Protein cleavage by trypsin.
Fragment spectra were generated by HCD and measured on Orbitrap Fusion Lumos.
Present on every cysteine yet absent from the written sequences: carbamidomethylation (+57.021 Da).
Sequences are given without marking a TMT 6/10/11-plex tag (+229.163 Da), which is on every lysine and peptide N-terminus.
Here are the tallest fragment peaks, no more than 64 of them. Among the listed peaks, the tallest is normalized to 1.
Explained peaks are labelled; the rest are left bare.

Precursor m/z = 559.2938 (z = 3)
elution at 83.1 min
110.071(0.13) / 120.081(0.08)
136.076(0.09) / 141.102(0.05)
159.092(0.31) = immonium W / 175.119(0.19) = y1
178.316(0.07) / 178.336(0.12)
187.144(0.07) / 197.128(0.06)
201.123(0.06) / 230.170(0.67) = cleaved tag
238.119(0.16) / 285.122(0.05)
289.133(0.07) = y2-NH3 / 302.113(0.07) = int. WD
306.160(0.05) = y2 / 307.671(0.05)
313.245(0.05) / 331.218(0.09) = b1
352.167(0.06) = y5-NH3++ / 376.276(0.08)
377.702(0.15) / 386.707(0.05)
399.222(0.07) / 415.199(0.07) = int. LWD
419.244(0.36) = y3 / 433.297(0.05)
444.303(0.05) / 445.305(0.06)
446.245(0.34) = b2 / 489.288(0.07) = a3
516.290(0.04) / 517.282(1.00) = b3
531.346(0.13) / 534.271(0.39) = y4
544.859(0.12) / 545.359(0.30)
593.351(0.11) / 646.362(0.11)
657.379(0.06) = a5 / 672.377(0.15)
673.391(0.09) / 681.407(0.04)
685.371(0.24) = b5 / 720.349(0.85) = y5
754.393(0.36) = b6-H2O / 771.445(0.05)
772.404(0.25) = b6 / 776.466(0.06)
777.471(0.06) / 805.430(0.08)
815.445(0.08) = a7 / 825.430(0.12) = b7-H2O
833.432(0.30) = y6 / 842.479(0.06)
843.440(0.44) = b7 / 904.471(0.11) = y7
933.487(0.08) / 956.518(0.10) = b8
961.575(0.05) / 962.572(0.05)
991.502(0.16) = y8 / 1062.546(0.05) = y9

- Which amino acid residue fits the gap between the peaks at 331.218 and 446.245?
  The two peaks differ by 115.027; this matches aspartate (D), residue mass 115.027.

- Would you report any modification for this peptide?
  None.

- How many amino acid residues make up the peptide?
  Residues: 13.

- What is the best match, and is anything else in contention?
  TDAPASALWDIMR 99%

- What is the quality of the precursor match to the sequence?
  A theoretical m/z of 559.2940 puts the error at -0.4 ppm.

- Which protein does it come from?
  tRNA (guanine(26)-N(2))-dimethyltransferase (TRMT1, Q9NXH9), residues 488 to 500.

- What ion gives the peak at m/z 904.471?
  Ion y7 is the peak at m/z 904.471: the last 7 residues (ALWDIMR), charge 1+.